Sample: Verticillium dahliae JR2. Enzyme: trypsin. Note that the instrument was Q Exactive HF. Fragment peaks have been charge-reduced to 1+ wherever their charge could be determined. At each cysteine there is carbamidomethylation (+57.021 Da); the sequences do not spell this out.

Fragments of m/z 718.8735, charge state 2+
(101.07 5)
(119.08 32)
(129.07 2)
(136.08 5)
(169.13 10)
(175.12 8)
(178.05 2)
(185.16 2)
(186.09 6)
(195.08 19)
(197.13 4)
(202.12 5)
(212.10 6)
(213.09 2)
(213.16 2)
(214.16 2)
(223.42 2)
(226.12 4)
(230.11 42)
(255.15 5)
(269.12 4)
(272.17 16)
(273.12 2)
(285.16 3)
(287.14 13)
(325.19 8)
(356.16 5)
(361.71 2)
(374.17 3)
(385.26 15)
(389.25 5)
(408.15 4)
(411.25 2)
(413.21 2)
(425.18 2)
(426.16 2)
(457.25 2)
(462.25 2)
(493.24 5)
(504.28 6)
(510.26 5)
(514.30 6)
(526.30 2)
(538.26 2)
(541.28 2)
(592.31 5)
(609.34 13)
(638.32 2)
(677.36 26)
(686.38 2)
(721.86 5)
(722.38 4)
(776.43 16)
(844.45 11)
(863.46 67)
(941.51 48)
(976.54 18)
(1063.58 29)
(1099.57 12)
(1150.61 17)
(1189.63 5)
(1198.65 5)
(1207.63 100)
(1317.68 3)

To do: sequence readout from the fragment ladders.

For precursor m/z 718.8735 and charge 2+: neutral mass 1435.732 Da.

y ladder (C-terminus first), start = water + proton (19.018):
y1 175.12: +156.10 = R
y2 272.17: +97.05 = P
y3 385.26: +113.09 = L/I
y4 514.30: +129.04 = E
y5 677.36: +163.06 = Y
y6 776.43: +99.07 = V
y7 863.46: +87.03 = S
y8 976.54: +113.08 = L/I
y9 1063.58: +87.04 = S
y10 1150.61: +87.03 = S
y11 1207.63: +57.02 = G
MH+ - last y ion: 229.11 = possibly Q + T (order not shown)

b series from the N-terminal end, starting value H+ (1.007):
b2 230.11: +229.10 = possibly Q + T (order not shown)
b3 287.14: +57.03 = G
b4 374.17: +87.03 = S

Combined: {229.10}GSSLSVYELPR. These steps give only the mass of each gap. L is written for L/I.

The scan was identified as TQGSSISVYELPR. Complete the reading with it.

- TQ: calculated 229.106, observed 229.10
Whole peptide: calculated 1435.731 Da, measured 1435.732.

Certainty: 0.99
Peak labels:
101.07  Q immonium
136.08  Y immonium
175.12  y1
186.09  internal QG
202.12  a2
212.10  b2-H2O
213.09  b2-NH3
230.11  b2
255.15  y2-NH3
269.12  b3-H2O
272.17  y2
273.12  internal QGS
287.14  b3
356.16  b4-H2O
374.17  b4
385.26  y3
514.30  y4
677.36  y5
776.43  y6
863.46  y7
976.54  y8
1063.58  y9
1150.61  y10
1189.63  y11-H2O
1207.63  y11
1317.68  y12-H2O